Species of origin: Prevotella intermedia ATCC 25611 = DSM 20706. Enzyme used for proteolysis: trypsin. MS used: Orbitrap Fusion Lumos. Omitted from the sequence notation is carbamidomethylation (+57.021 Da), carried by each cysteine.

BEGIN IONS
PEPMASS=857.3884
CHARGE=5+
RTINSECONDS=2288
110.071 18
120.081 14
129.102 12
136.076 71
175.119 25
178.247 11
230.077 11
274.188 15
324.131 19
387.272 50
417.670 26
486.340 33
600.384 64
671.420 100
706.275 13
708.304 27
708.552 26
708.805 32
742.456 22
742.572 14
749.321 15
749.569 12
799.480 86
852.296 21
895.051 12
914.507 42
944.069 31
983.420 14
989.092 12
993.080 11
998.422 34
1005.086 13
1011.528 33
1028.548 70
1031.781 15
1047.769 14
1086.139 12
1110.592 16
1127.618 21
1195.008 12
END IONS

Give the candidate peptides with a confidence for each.
GEHMNHQFYDNEQDKIHQHFFM[Oxidation]YYVNDGAANVLVR
P(correct): 0.98
Other contenders: none found

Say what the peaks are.
110.07 is imm H, 120.08 is imm F, 136.08 is imm Y, 175.12 is y1, 230.08 is internal DN, 274.19 is y2, 324.13 is b3, 387.27 is y3, 417.67 is b7++, 486.34 is y4, 600.38 is y5, 671.42 is y6, 706.28 is b6, 742.46 is y7, 799.48 is y8, 895.05 is b21+++, 914.51 is y9, 944.07 is b22+++, 998.42 is b23+++, 1011.53 is y10-NH3, 1028.55 is y10, 1110.59 is y11-NH3, 1127.62 is y11, 1195.01 is b19++

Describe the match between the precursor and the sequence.
The error is -2.7 ppm relative to the theoretical m/z of 857.3908.